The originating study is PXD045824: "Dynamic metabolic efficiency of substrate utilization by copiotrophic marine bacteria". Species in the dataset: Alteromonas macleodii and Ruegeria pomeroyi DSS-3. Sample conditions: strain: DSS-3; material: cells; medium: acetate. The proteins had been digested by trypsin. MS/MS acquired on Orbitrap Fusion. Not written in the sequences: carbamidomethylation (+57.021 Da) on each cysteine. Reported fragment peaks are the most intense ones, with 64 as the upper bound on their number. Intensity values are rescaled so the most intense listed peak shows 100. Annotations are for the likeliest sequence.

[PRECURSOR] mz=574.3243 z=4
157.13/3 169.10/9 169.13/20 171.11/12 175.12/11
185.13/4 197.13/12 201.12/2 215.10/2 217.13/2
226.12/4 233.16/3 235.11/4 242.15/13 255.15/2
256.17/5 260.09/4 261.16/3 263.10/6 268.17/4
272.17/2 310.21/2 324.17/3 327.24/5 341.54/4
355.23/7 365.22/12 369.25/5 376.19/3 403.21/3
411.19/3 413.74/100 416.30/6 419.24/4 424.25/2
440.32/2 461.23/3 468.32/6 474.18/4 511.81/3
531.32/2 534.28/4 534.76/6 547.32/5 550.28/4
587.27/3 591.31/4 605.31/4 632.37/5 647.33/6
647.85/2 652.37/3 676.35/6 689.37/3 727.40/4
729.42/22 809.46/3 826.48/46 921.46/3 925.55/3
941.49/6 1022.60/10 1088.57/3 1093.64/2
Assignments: 157.13 [int AL-CO] | 169.10 [int AP] | 169.13 [int PV-CO] | 171.11 [b_2] | 175.12 [y_1] | 185.13 [int AL] | 197.13 [int PV] | 201.12 [int LS] | 215.10 [int DV] | 233.16 [int FI-CO] | 235.11 [int DF-CO] | 242.15 [b_3] | 256.17 [int AAL] | 260.09 [int SGD] | 261.16 [int FI] | 263.10 [int DF] | 268.17 [int APV] | 327.24 [a_4] | 341.54 [y_9^3] | 355.23 [b_4] | 365.22 [y_6^2] | 369.25 [int AALL] | 376.19 [int DFI] | 411.19 [int PPTD] | 413.74 [y_7^2] | 416.30 [y_3] | 440.32 [a_5] | 468.32 [b_5] | 511.81 [y_9^2] | 531.32 [y_4] | 547.32 [y_10^2] | 632.37 [y_5] | 652.37 [int PPTDLK] | 727.40 [b_8] | 729.42 [y_6] | 809.46 [y_7-NH3] | 925.55 [y_8] | 941.49 [b_10] | 1022.60 [y_9] | 1088.57 [b_11] | 1093.64 [y_10]
Proposed peptide: VAALLSGDVDFIAPVPPTDLKR (very strong)
Modified residues: none
Formula: C105H172N26O31
Calculated monoisotopic mass: 2293.2682 Da
Mass error: -0.0 ppm
Bond coverage: 16 of 21
Source protein: Oligopeptide/dipeptide ABC transporter, periplasmic substrate-binding protein (SPO3774, Q5LLZ1)
Residues: 237-258
Taxon: Ruegeria pomeroyi
Residues the ladder does not order: V1-A2, S6-D8, V9-D10, L20-K21